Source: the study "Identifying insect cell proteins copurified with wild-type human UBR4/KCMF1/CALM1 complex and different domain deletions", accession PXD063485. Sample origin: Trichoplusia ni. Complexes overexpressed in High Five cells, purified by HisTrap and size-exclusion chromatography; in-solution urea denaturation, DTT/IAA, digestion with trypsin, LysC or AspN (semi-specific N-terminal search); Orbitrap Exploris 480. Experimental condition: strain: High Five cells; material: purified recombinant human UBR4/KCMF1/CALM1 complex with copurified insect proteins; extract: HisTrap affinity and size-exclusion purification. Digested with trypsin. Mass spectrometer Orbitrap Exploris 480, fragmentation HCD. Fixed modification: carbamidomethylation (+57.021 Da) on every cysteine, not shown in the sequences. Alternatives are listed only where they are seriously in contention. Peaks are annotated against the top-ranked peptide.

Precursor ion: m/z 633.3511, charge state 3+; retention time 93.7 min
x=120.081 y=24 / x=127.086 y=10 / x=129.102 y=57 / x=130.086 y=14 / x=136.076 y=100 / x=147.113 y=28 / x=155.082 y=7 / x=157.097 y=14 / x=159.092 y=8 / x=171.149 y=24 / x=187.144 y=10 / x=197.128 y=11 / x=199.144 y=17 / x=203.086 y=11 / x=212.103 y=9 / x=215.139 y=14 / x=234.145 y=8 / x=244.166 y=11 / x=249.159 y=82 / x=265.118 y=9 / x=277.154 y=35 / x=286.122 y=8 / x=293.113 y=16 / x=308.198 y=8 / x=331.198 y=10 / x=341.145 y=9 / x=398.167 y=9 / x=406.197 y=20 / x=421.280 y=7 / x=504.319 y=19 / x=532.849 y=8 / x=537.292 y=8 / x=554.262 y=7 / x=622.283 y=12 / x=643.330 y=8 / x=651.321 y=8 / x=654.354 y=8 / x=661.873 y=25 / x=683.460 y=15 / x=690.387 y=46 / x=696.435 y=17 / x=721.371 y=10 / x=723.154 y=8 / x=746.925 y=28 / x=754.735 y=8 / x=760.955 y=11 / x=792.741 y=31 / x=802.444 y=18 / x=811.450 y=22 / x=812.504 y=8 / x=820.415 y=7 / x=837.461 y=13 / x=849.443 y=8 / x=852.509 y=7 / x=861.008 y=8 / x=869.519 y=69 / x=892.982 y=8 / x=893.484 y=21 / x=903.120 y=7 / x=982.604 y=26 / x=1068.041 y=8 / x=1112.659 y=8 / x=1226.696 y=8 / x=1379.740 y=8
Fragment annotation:
m/z 127.086: GP-CO internal
m/z 129.102: y1-H2O
m/z 130.086: y1-NH3
m/z 136.076: imm Y
m/z 147.113: y1
m/z 155.082: GP internal
m/z 212.103: PN internal
m/z 244.166: y2
m/z 249.159: a2
m/z 265.118: YE-CO internal
m/z 277.154: b2
m/z 293.113: YE internal
m/z 341.145: PNE internal
m/z 398.167: GPNE internal
m/z 406.197: b3
m/z 661.873: y12^2
m/z 683.460: y6
m/z 690.387: y13^2
m/z 746.925: y14^2
m/z 802.444: y15-H2O^2
m/z 811.450: y15^2
m/z 812.504: y7
m/z 869.519: y8
m/z 892.982: y16^2
m/z 982.604: y9
Likeliest peptide: LYELGPNEIGELVRAPK
Estimated probability: 99%
Could also be: none
Theoretical neutral mass: 1897.0309 Da | Mass error: +0.3 ppm | Explained intensity: 61% | Backbone bonds with an ion: 11 of 16 | Species: Trichoplusia ni | Observed mass: 1897.031 Da